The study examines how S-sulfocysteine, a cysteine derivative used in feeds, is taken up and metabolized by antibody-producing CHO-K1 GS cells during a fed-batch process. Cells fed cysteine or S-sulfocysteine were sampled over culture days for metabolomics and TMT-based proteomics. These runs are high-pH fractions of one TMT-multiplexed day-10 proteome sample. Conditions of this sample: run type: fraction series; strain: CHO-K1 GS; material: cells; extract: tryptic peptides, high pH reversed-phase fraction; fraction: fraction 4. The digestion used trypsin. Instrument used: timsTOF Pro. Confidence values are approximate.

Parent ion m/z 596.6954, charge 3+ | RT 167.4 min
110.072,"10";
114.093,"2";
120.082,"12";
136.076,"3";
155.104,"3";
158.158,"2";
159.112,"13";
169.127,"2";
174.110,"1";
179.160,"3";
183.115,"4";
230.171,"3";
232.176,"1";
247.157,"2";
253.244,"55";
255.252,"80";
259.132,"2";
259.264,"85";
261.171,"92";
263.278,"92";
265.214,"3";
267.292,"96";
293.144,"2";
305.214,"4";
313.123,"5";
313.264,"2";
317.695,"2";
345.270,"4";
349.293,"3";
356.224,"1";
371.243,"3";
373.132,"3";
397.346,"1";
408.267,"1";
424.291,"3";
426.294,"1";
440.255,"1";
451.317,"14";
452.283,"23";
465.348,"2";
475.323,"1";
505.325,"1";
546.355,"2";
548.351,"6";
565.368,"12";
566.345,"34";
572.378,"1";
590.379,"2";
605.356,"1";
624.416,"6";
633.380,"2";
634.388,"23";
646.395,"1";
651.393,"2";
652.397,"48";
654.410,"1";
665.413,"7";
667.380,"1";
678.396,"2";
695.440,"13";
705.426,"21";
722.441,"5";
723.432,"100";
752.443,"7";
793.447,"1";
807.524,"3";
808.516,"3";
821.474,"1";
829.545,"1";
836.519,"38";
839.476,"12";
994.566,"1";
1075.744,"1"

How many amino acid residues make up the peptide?
Residue count: 11.

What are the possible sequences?
[TMTpro]-FLSAIISSVDK[TMTpro], probability 0.99

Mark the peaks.
451.317 → y1
566.345 → y2
665.413 → y3
752.443 → y4
839.476 → y5
452.283 → b1
565.368 → b2
652.397 → b3
723.432 → b4
836.519 → b5
821.474 → y5-H2O
634.388 → b3-H2O
705.426 → b4-H2O
424.291 → a1
695.440 → a4
120.082 → Imm-F
305.214 → tag ion

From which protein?
Ras GTPase-activating-like protein IQGAP1 (I79_022378, G3IF62), residues 1145 to 1155; the same sequence is also encoded elsewhere (other genes: 1).